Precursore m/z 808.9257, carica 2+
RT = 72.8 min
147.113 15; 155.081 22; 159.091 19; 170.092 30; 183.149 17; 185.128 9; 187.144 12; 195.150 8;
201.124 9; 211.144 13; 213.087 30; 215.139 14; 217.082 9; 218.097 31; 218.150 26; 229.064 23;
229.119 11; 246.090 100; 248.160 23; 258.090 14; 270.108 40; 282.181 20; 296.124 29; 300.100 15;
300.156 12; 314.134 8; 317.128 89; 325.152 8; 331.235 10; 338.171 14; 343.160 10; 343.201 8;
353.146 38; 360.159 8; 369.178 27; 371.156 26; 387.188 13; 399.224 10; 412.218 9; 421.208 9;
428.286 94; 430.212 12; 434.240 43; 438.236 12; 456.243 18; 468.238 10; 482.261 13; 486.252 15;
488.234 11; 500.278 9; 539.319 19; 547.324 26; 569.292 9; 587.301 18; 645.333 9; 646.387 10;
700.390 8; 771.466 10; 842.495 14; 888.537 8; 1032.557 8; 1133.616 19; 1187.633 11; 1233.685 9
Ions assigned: 147.113 is y1, 155.081 is b2, 159.091 is immonium W, 248.160 is y2, 270.108 is b3, 296.124 is int. PDT-H2O, 300.156 is int. GLE, 314.134 is int. PDT, 343.160 is a4, 353.146 is b4-H2O, 371.156 is b4, 387.188 is int. SGLE, 399.224 is int. GLEV, 434.240 is y3, 547.324 is y4, 646.387 is y5, 1133.616 is y10
Sequences that fit: {"GPDTITSGLEVIWTK": 0.90}
Modified residues: none; Elemental formula: C73H117N17O24; Theoretical neutral mass: 1615.8457 Da; Matched intensity: 29%; Cleavages seen: 9 of 14; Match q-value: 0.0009; Taxon: Madurella mycetomatis; Precursor neutral mass: 1615.837 Da; Order taken from the database: G1-P2, T6-E10

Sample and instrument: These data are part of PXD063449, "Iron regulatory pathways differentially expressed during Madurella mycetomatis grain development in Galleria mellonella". The analysed material came from Madurella mycetomatis. Sample conditions: strain: MM55; material: mycelia; treatment: iron limitation; time: 7 days; medium: iron-deplete yeast nitrogen base with glucose and glutamine, pH 6.5; extract: SDS lysate, FASP tryptic digest. The proteins underwent trypsin digestion. Acquisition details: instrument Q Exactive, fragmentation HCD.